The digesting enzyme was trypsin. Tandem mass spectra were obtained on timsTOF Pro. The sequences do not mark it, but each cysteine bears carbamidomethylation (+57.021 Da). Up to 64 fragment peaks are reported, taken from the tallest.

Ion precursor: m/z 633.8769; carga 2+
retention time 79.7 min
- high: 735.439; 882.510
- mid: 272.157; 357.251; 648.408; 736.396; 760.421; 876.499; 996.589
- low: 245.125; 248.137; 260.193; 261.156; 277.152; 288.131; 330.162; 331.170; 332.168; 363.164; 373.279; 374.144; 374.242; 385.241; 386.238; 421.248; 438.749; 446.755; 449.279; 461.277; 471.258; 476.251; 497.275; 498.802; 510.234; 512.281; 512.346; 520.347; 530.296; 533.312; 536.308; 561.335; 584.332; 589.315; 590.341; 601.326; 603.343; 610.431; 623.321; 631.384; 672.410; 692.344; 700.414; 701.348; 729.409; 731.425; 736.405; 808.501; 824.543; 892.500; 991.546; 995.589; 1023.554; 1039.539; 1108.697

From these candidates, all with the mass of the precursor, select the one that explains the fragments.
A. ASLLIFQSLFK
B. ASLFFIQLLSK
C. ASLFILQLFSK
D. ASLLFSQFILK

Candidate D, ASLLFSQFILK.

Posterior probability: 99%
Ion assignments: y2 260.193; y3 373.279; y4 520.347; y5 648.408; y6 735.439; y7 882.510; y8 995.589; y9 1108.697; b3 272.157; b4 385.241; y5-NH3 631.384; b6-H2O 601.326; a4 357.251; internal FSQ 363.164; internal LLF 374.242; internal SLLF 461.277; internal LFSQ 476.251; internal FSQF 510.234